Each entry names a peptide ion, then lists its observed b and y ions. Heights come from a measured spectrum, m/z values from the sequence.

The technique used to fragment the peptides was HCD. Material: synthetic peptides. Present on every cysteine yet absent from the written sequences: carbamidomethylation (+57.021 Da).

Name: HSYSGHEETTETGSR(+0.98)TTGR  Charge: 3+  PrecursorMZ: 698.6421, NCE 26
175.119[4%] <y1>
225.098[24%] <b2>
232.140[9%] <y2>
333.188[14%] <y3>
335.141[15%] <b6 2+>
339.680[2%] <y6 2+>
399.662[40%] <b7 2+>
418.715[13%] <y8 2+>
434.236[31%] <y4>
464.183[76%] <b8 2+>
514.707[64%] <b9 2+>
533.760[2%] <y10 2+>
565.231[28%] <b10 2+>
584.284[3%] <y11 2+>
591.321[12%] <y5>
629.752[100%] <b11 2+>
669.274[16%] <b6>
680.276[82%] <b12 2+>
708.787[23%] <b13 2+>
735.374[87%] <y7>
752.303[11%] <b14 2+>
798.317[6%] <b7>
810.366[4%] <y15 2+>
830.845[9%] <b15 2+>
836.422[88%] <y8>
853.882[3%] <y16 2+>
881.369[5%] <b16 2+>
935.414[24%] <y17 2+>
960.404[2%] <b18 2+>
965.465[39%] <y9>
978.930[35%] <y18 2+>
1028.407[3%] <b9>
1066.512[32%] <y10>
1129.454[2%] <b10>
1167.560[25%] <y11>
1258.497[10%] <b11>
1296.603[10%] <y12>

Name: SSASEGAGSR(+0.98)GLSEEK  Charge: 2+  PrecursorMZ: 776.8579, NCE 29
147.113[11%] <y1>
175.071[15%] <b2>
246.108[16%] <b3>
276.155[19%] <y2>
333.140[22%] <b4>
405.198[8%] <y3>
462.183[12%] <b5>
492.230[52%] <y4>
519.205[7%] <b6>
546.270[3%] <y11 2+>
590.242[11%] <b7>
605.314[8%] <y5>
610.791[3%] <y12 2+>
647.263[3%] <b8>
654.307[12%] <y13 2+>
662.336[77%] <y6>
689.826[11%] <y14 2+>
734.295[2%] <b9>
819.421[10%] <y7>
906.453[20%] <y8>
963.474[82%] <y9>
1034.511[28%] <y10>
1091.533[100%] <y11>
1220.575[24%] <y12>
1307.607[18%] <y13>
1378.645[3%] <y14>

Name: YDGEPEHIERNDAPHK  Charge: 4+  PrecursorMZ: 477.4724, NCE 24
147.113[5%] <y1>
279.098[22%] <b2>
336.119[2%] <b3>
381.224[2%] <y3>
406.211[3%] <y10 3+>
414.662[1%] <b7 2+>
452.262[3%] <y4>
465.162[2%] <b4>
481.576[73%] <y12 3+>
483.741[3%] <y8 2+>
485.876[1%] <b12 3+>
524.590[1%] <y13 3+>
540.283[5%] <y9 2+>
543.597[77%] <y14 3+>
581.940[100%] <y15 3+>
587.592[3%] <b15 3+>
608.813[7%] <y10 2+>
673.334[3%] <y11 2+>
721.860[48%] <y12 2+>
763.829[2%] <b13 2+>
786.382[1%] <y13 2+>

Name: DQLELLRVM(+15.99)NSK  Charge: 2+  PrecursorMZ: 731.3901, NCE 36
147.113[9%] <y1>
234.145[13%] <y2>
244.093[100%] <b2>
348.188[8%] <y3>
357.177[19%] <b3>
486.219[11%] <b4>
488.784[2%] <y8 2+>
495.223[4%] <y4>
553.305[3%] <y9 2+>
594.292[3%] <y5>
599.304[3%] <b5>
609.847[7%] <y10 2+>
673.877[2%] <y11 2+>
750.393[8%] <y6>
863.477[9%] <y7>
868.489[9%] <b7>
967.557[3%] <b8>
976.561[13%] <y8>
1105.603[15%] <y9>
1114.593[3%] <b9>
1218.688[10%] <y10>
1228.635[2%] <b10>

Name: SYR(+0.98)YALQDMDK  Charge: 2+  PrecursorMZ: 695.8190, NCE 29
147.113[4%] <y1>
251.103[34%] <b2>
262.140[7%] <y2>
393.180[7%] <y3>
408.188[17%] <b3>
492.229[2%] <y8 2+>
508.207[17%] <y4>
570.771[4%] <y9 2+>
571.251[1%] <b4>
636.266[19%] <y5>
749.350[34%] <y6>
820.387[58%] <y7>
983.450[100%] <y8>
1140.535[9%] <y9>

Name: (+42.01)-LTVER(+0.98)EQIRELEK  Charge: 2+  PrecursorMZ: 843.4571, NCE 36
147.113[30%] <y1>
257.150[100%] <b2>
276.155[15%] <y2>
356.218[36%] <b3>
389.239[11%] <y3>
485.261[6%] <b4>
518.282[4%] <y4>
674.383[34%] <y5>
787.467[29%] <y6>
915.526[34%] <y7>
1012.531[4%] <b8>
1044.568[82%] <y8>
1201.654[12%] <y9>
1330.696[14%] <y10>
1539.801[4%] <b12>

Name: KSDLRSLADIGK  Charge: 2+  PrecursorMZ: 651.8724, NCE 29
147.113[28%] <y1>
204.134[87%] <y2>
216.134[4%] <b2>
317.218[94%] <y3>
331.161[18%] <b3>
432.245[9%] <y4>
486.795[20%] <y9 2+>
493.767[22%] <b9 2+>
503.282[11%] <y5>
550.309[12%] <b10 2+>
578.820[12%] <b11 2+>
587.825[15%] <y11 2+>
616.366[4%] <y6>
703.398[20%] <y7>
800.462[4%] <b7>
871.500[12%] <b8>
972.584[14%] <y9>
986.527[100%] <b9>
1099.611[28%] <b10>
1156.632[16%] <b11>
1174.643[22%] <y11>

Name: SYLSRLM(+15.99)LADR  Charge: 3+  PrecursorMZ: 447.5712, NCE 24
175.119[2%] <y1>
251.103[11%] <b2>
445.747[2%] <y7 2+>
489.263[29%] <y8 2+>
545.805[100%] <y9 2+>
627.337[4%] <y10 2+>

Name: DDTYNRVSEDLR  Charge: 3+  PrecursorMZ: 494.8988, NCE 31
175.119[7%] <y1>
231.061[23%] <b2>
288.203[100%] <y2>
332.109[6%] <b3>
403.230[7%] <y3>
437.741[4%] <y7 2+>
494.762[31%] <y8 2+>
532.273[5%] <y4>
576.294[51%] <y9 2+>
619.305[17%] <y5>
626.818[57%] <y10 2+>
684.331[6%] <y11 2+>
718.373[4%] <y6>
765.316[2%] <b6>
864.385[13%] <b7>
1080.459[2%] <b9>

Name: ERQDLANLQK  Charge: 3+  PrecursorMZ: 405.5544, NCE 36
147.113[7%] <y1>
265.122[1%] <b4 2+>
275.171[10%] <y2>
286.151[9%] <b2>
388.255[8%] <y3>
414.210[5%] <b3>
502.298[12%] <y4>
529.237[100%] <b4>
573.336[13%] <y5>
642.321[13%] <b5>
713.358[3%] <b6>
827.401[3%] <b7>

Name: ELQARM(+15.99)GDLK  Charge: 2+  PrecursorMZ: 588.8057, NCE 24
147.113[16%] <y1>
243.134[3%] <b2>
260.197[100%] <y2>
371.193[2%] <b3>
467.742[11%] <y8 2+>
515.753[2%] <b9 2+>
524.284[13%] <y9 2+>
579.281[3%] <y5>
598.331[2%] <b5>
735.382[2%] <y6>
806.419[5%] <y7>
917.415[86%] <b8>
934.477[4%] <y8>
1030.499[17%] <b9>

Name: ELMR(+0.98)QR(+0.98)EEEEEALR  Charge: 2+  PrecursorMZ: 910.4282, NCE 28
175.119[20%] <y1>
243.134[34%] <b2>
288.203[7%] <y2>
359.240[26%] <y3>
374.174[7%] <b3>
488.283[9%] <y4>
617.325[24%] <y5>
645.302[8%] <y10 2+>
746.368[44%] <y6>
875.411[53%] <y7>
1004.453[100%] <y8>
1161.538[32%] <y9>
1289.597[29%] <y10>

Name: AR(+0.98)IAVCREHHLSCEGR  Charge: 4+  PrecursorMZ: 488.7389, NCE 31
175.119[3%] <y1>
229.130[7%] <b2>
232.140[8%] <y2>
429.698[19%] <y7 2+>
498.227[6%] <y8 2+>
513.902[17%] <y12 3+>
521.214[5%] <y4>
537.581[64%] <y13 3+>
575.275[100%] <y14 3+>
608.246[30%] <y5>
640.799[2%] <y10 2+>
720.815[9%] <y11 2+>
721.330[29%] <y6>
770.349[17%] <y12 2+>
805.867[21%] <y13 2+>
858.389[4%] <y7>
862.409[2%] <y14 2+>

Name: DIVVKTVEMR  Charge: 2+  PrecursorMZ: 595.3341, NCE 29
175.119[6%] <y1>
229.118[78%] <b2>
306.159[47%] <y2>
328.187[80%] <b3>
382.210[22%] <y6 2+>
427.255[16%] <b4>
431.744[23%] <y7 2+>
435.202[6%] <y3>
481.279[72%] <y8 2+>
534.270[15%] <y4>
537.821[21%] <y9 2+>
635.318[89%] <y5>
656.398[9%] <b6>
763.413[100%] <y6>
862.482[81%] <y7>
884.509[10%] <b8>
961.550[34%] <y8>